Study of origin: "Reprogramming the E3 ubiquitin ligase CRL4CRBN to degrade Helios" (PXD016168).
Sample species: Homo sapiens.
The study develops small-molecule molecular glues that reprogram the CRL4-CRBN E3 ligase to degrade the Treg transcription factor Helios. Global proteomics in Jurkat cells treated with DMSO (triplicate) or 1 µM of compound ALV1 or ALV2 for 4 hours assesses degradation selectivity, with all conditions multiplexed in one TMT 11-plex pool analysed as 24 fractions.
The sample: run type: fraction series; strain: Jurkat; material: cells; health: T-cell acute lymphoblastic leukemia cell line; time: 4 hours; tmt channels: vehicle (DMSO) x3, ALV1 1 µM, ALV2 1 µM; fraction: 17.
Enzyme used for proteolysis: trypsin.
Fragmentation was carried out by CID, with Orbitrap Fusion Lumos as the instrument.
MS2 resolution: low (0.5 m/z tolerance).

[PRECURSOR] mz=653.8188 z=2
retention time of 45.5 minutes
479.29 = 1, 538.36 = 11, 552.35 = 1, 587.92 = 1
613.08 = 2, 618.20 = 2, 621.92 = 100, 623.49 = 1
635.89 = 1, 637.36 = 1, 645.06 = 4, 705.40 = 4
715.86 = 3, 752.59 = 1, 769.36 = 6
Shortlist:
1. [TMT6plex]-NYM[Oxidation]DYLSR (confidence 0.60)
2. something else (confidence 0.40)
Observed mass: 1305.623 Da
Matched peaks:
479.29 = 1 (unknown), 538.36 = 11 (y4), 552.35 = 1 (unknown), 587.92 = 1 (unknown)
613.08 = 2 (unknown), 618.20 = 2 (unknown), 621.92 = 100 (unknown), 623.49 = 1 (unknown)
635.89 = 1 (unknown), 637.36 = 1 (unknown), 645.06 = 4 (prec-H2O++), 705.40 = 4 (unknown)
715.86 = 3 (unknown), 752.59 = 1 (unknown), 769.36 = 6 (b4)